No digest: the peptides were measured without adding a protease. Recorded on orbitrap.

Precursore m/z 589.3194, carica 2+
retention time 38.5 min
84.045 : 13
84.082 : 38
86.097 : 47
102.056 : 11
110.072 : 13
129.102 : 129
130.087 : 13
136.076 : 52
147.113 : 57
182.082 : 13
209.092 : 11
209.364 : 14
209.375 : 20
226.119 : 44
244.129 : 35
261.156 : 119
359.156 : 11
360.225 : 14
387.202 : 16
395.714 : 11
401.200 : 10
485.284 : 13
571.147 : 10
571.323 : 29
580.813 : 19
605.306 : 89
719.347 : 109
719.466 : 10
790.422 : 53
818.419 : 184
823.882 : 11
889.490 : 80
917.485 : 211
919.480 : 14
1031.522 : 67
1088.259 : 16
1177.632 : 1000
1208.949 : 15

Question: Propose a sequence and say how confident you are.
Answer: {"GRYLDNVVNK": 0.99}

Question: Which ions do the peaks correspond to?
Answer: 84.082 is Imm-K-NH3; 86.097 is Imm-L/I; 129.102 is y1-H2O; 130.087 is y1-NH3; 136.076 is Imm-Y; 147.113 is y1; 244.129 is y2-NH3; 261.156 is y2; 360.225 is y3; 401.200 is b7-NH3++; 580.813 is parent-NH3++; 605.306 is b5; 719.347 is b6; 790.422 is a7; 818.419 is b7; 889.490 is a8; 917.485 is b8; 1031.522 is b9; 1177.632 is parent

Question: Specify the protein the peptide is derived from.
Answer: TBC1 domain family member 9B (TBC1D9B, Q66K14), residues 728 to 737.